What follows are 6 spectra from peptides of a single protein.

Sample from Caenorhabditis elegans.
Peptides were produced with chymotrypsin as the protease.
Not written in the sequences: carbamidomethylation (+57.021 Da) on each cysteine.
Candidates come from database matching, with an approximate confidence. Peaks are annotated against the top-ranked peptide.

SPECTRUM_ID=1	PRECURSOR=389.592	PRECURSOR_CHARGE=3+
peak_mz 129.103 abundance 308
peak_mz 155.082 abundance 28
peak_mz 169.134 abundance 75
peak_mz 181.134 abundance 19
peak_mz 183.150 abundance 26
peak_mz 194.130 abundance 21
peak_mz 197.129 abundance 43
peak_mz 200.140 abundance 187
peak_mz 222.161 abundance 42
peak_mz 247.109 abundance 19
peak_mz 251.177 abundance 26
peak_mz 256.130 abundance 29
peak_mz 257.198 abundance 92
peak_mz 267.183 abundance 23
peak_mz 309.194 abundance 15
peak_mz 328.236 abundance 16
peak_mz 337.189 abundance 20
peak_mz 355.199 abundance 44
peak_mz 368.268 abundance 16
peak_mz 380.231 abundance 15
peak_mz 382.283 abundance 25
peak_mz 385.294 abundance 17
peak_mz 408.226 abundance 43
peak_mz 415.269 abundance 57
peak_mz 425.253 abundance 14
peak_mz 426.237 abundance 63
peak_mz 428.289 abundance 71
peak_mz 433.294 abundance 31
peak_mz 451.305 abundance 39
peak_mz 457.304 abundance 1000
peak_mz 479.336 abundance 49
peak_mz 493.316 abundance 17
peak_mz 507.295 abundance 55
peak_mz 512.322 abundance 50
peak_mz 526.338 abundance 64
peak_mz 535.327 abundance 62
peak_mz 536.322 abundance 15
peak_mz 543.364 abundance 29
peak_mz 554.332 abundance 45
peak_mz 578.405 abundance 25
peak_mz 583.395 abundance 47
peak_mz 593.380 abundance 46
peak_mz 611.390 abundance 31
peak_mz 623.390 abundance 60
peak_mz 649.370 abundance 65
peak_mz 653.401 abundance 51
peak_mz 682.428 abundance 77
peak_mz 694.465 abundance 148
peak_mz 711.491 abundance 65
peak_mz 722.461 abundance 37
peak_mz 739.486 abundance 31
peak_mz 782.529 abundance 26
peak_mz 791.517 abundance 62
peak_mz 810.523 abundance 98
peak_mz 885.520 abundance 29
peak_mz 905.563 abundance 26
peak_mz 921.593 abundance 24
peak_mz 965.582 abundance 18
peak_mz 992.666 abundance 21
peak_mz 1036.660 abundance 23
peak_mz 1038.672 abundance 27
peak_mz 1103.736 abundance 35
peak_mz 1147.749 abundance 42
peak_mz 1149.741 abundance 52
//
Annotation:
mz,ion
129.103,b2++
256.130,int(TGP)
257.198,b2+
355.199,int(TGPV)
368.268,b3-NH3+
385.294,b3+
415.269,int(KKTG)
428.289,y4+
493.316,int(PVAKP)
526.338,b5-NH3+
543.364,b5+
623.390,b6-NH3+
711.491,a7+
722.461,b7-NH3+
739.486,b7+
782.529,a8+
810.523,b8+
921.593,b9-NH3+
1038.672,y10+
Match: KKKTGPVAKPL
Estimated probability: 99%

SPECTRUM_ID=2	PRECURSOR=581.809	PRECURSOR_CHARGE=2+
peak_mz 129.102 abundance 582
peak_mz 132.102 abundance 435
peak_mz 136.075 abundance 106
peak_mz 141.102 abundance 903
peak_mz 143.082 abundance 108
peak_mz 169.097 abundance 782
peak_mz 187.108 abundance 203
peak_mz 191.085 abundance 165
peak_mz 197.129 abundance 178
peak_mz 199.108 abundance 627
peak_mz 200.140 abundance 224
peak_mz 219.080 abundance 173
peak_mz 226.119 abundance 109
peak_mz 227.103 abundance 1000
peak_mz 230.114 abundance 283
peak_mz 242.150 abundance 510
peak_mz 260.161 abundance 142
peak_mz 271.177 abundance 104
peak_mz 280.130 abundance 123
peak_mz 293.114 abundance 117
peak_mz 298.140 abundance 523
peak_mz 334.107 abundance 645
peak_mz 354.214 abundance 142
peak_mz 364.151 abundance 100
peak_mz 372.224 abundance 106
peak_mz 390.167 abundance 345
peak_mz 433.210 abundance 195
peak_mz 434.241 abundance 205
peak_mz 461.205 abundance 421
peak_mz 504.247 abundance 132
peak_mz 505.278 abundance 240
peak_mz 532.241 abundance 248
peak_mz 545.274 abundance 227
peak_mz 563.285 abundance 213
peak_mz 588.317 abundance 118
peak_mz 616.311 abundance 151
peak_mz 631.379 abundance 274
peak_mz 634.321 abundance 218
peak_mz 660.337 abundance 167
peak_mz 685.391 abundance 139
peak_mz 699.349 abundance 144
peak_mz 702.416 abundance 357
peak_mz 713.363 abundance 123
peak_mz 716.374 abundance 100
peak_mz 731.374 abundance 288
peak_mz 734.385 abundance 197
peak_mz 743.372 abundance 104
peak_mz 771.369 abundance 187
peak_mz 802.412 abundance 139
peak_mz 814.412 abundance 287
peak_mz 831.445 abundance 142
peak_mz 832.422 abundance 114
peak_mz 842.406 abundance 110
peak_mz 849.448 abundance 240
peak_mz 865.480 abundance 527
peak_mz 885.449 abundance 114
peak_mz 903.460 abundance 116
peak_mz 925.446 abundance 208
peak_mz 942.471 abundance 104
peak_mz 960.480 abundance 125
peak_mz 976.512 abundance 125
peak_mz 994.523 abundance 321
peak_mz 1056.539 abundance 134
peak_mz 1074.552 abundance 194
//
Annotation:
mz,ion
132.102,y1+
136.075,Imm-Y
141.102,a2+
143.082,int(AA)
169.097,b2+
199.108,int(PE-CO)
200.140,int(AK)
227.103,int(PE)
230.114,int(TQ)
242.150,y2-H2O+
260.161,y2+
271.177,int(AKA)
280.130,b3-H2O+
293.114,int(EY)
298.140,b3+
364.151,int(EYA)
372.224,int(KAAT)
390.167,int(PEY)
433.210,a4+
434.241,int(YAKA)
461.205,b4+
504.247,a5+
532.241,b5+
631.379,y6+
660.337,b6+
685.391,y7-NH3+
702.416,y7+
713.363,b7-H2O+
731.374,b7+
802.412,b8+
865.480,y8+
885.449,b9-H2O+
903.460,b9+
976.512,y9-H2O+
994.523,y9+
1074.552,y10-NH3+
Match: APEYAKAATQL
Estimated probability: 99%

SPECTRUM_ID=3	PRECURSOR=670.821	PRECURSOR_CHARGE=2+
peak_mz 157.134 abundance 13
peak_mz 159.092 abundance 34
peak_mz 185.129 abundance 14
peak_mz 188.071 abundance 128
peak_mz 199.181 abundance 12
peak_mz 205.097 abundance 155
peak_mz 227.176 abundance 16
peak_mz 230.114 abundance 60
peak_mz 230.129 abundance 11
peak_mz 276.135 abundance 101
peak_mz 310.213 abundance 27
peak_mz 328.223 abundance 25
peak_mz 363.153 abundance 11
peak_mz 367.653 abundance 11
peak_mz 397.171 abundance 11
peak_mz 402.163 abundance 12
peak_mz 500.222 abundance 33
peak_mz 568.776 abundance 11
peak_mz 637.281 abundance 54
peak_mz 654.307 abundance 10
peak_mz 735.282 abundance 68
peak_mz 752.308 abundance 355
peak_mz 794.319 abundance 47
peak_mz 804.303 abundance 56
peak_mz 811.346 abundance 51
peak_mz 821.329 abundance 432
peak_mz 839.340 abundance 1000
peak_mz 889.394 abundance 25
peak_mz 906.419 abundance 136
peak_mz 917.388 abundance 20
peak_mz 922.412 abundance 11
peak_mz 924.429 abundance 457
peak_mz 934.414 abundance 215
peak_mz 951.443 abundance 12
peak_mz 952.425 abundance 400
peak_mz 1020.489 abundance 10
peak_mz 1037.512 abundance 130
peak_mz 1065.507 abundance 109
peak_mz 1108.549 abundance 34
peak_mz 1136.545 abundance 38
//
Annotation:
mz,ion
157.134,int(IA-CO)
159.092,Imm-W
185.129,int(IA)
199.181,int(II-CO)
205.097,y1+
227.176,int(II)
276.135,y2+
367.653,b7-H2O++
500.222,b5+
568.776,b11++
637.281,b6+
735.282,b7-NH3+
752.308,b7+
811.346,a8+
821.329,b8-H2O+
839.340,b8+
924.429,a9+
934.414,b9-H2O+
952.425,b9+
1037.512,a10+
1065.507,b10+
1108.549,a11+
1136.545,b11+
Match: NGGRDHDSIIAW
Estimated probability: 99%

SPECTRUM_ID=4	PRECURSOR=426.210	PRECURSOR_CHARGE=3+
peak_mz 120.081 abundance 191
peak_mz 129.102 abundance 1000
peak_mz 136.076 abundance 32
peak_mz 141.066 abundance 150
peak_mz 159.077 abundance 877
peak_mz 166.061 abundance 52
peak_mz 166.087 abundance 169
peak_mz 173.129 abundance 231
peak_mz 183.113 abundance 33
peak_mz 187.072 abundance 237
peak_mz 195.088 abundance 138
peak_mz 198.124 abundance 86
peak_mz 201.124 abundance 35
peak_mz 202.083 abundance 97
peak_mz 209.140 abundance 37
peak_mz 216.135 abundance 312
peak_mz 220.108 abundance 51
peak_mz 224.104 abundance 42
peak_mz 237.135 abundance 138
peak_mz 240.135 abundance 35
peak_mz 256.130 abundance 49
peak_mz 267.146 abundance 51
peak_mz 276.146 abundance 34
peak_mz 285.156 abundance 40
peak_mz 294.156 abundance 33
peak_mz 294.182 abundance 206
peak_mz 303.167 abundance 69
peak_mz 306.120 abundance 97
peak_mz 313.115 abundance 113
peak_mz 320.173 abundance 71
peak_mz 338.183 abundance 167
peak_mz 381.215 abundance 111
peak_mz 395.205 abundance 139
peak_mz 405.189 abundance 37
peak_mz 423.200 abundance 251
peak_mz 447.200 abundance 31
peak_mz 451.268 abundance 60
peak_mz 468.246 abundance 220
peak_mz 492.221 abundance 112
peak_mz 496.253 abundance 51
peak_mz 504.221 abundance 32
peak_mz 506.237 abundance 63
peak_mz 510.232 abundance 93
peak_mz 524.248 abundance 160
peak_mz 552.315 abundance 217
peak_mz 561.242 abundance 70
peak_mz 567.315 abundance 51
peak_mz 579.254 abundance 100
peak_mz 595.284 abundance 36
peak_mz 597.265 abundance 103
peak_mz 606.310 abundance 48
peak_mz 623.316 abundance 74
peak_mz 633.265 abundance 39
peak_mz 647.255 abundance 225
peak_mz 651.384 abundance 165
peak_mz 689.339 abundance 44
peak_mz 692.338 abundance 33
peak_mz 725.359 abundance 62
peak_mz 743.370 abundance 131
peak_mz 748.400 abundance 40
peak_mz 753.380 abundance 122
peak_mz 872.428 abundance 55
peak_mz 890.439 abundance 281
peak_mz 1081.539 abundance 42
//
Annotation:
mz,ion
120.081,Imm-F
159.077,a2+
166.087,y1+
187.072,b2+
285.156,int(SSK-H2O)
294.156,int(VHG)
294.182,y2+
303.167,int(SSK)
320.173,int(TVH-H2O)
338.183,int(TVH)
381.215,y3+
395.205,int(TVHG)
405.189,b8++
423.200,int(VHGE)
468.246,y4+
492.221,b10++
496.253,a5+
506.237,b5-H2O+
524.248,b5+
567.315,y5+
753.380,y7+
872.428,y8-H2O+
890.439,y8+
Match: DATVHGEVSSKF
Estimated probability: 99%

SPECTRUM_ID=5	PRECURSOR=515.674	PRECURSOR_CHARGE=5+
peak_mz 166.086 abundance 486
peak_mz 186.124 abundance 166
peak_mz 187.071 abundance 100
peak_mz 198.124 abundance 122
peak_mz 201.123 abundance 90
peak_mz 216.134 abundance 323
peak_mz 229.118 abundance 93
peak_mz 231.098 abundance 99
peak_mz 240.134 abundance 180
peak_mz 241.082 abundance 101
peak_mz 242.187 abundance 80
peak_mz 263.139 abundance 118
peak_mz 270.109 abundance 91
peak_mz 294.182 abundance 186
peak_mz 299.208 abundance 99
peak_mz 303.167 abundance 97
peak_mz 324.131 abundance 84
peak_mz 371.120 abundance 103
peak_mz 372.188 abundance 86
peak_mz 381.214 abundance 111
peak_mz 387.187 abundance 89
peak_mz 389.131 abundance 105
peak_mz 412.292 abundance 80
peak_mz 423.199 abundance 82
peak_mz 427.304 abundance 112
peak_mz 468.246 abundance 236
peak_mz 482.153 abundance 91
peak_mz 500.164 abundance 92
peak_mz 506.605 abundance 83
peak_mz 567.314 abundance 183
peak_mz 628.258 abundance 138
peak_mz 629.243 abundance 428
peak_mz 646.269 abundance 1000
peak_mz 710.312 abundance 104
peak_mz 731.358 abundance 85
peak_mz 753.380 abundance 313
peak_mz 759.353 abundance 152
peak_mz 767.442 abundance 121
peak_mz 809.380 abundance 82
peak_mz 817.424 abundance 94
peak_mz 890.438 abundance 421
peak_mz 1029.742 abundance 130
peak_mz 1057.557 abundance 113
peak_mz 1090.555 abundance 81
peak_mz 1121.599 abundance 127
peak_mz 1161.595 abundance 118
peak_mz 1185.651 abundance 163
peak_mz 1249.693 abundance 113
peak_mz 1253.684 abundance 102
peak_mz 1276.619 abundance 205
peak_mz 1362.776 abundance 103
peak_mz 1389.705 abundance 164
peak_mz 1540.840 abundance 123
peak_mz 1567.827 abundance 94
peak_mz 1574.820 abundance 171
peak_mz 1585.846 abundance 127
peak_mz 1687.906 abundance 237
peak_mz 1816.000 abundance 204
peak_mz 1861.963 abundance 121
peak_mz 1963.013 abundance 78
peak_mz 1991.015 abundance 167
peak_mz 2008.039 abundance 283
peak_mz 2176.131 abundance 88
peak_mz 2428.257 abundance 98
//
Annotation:
mz,ion
166.086,y1+
186.124,int(GK)
187.071,int(EG)
198.124,int(SK-H2O)
201.123,int(TV)
216.134,int(SK)
229.118,int(DI)
240.134,b2-H2O+
242.187,int(IK)
294.182,y2+
299.208,int(KLG)
303.167,int(SSK)
324.131,int(HGE)
381.214,y3+
387.187,b3+
389.131,int(EGSD)
412.292,int(IKLG)
423.199,int(VHGE)
427.304,int(KLGK)
468.246,y4+
506.605,y14+++
567.314,y5+
628.258,b6-H2O+
629.243,b6-NH3+
646.269,b6+
731.358,a7+
753.380,y7+
759.353,b7+
890.438,y8+
1057.557,b10+
1090.555,y10+
1161.595,y11+
1185.651,b11+
1276.619,y12+
1389.705,y13+
1567.827,b15-H2O+
1574.820,y15+
1585.846,b15+
1687.906,y16+
1816.000,y17+
1861.963,b18-NH3+
1991.015,b19-NH3+
2008.039,b19+
2176.131,b21-H2O+
2428.257,y23-H2O+
Match: KEEGSDIKLGKLDATVHGEVSSKF
Estimated probability: 99%

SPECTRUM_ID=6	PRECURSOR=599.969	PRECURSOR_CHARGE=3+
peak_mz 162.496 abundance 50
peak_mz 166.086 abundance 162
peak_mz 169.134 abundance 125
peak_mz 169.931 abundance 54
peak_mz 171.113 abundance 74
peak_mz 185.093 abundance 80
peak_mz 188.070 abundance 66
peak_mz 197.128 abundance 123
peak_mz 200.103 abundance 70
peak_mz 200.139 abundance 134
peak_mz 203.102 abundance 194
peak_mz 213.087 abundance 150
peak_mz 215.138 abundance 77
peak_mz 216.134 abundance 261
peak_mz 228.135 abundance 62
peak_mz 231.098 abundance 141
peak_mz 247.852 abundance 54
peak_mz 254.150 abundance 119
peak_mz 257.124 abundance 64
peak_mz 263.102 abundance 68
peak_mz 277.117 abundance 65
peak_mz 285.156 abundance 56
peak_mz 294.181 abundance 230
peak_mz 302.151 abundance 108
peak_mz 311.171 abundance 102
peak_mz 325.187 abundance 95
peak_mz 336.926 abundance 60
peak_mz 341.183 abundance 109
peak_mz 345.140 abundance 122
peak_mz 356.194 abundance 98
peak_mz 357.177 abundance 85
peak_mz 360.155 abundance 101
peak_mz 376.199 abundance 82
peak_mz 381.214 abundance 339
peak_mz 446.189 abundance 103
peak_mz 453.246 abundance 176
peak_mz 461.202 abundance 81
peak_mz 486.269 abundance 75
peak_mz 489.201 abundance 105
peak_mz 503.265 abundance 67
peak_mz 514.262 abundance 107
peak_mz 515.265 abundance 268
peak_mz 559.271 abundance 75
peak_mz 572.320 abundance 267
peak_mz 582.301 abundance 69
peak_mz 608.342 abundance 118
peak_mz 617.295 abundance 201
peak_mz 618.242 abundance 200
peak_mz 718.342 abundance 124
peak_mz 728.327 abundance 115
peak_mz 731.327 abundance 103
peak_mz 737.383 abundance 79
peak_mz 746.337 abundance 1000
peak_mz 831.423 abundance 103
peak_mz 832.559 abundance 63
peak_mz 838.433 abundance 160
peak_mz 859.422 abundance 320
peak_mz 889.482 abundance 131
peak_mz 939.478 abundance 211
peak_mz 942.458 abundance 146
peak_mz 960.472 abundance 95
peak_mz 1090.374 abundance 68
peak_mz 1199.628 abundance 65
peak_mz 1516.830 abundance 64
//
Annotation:
mz,ion
166.086,y1+
294.181,y2+
341.183,b3+
345.140,int(TEN)
357.177,int(ENI)
360.155,int(PDF)
381.214,y3+
446.189,int(TTEN)
489.201,int(PDFE)
582.301,y10-H2O++
608.342,y5+
617.295,b5+
618.242,int(PDFEE)
718.342,a6+
728.327,b6-H2O+
731.327,int(PDFEEI)
737.383,y6+
746.337,b6+
831.423,a7+
838.433,y7+
859.422,b7+
939.478,y8+
942.458,b8-H2O+
960.472,b8+
Match: KPDFEEITTENISKF
Estimated probability: 99%

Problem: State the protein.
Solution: Protein disulfide-isomerase 2 (pdi-2, Q17770).

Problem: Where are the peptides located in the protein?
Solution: APEYAKAATQL (59-69), KEEGSDIKLGKLDATVHGEVSSKF (70-93), DATVHGEVSSKF (82-93), NGGRDHDSIIAW (113-124), KKKTGPVAKPL (126-136), KPDFEEITTENISKF (324-338).

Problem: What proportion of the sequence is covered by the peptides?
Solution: 15% coverage, from 73 of 493 residues.